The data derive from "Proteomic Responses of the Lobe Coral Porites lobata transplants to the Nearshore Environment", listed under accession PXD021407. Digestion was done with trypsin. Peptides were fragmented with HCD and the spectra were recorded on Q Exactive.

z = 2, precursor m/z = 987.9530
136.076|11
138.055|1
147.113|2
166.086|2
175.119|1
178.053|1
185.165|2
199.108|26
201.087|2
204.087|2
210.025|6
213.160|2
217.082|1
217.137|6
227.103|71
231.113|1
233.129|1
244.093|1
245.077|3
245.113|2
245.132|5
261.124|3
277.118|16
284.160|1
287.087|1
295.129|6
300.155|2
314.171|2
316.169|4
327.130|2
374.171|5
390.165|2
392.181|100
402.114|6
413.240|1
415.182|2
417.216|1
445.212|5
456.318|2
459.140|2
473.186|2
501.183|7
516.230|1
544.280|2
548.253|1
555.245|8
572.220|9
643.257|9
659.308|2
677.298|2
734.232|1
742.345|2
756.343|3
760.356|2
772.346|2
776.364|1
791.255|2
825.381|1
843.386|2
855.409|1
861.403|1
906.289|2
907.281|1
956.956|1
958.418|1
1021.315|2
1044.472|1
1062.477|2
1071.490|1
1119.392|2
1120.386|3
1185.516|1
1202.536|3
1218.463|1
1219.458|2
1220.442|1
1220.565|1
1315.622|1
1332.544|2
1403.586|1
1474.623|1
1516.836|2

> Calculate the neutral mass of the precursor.
Result 1973.891 Da; calc: (m/z − 1.00728) × 2.

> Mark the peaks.
mz,ion
392.18,y3
227.10,int(PE)
199.11,int(PE-CO)
277.12,y2-H2O
136.08,imm(Y)
555.25,y4
295.13,y2
217.14,a2
374.17,y3-H2O
245.13,b2
445.21,b4
316.17,b3
1202.54,b12-H2O
261.12,int(YP)
201.09,int(AE)
300.16,int(AEV)
544.28,b5
659.31,b6
1062.48,b10
760.36,b7
843.39,b8-H2O
390.17,int(YPE)
166.09,y1
314.17,int(IAE)
415.18,int(AEVD)
742.35,b7-H2O
958.42,b9-NH3
861.40,b8
233.13,int(YP-CO)
417.22,a4
1044.47,b10-H2O
1315.62,b13-H2O
217.08,int(DT)
413.24,int(IAEV)

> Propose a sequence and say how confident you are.
MIAEVDTTNSGTISYPEF 0.99

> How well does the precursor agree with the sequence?
Error -0.7 ppm vs. calculated m/z 987.9537.

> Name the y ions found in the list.
y1, y2, y3 and y4.

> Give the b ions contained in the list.
b2, b3, b4, b5, b6, b7, b8 and b10.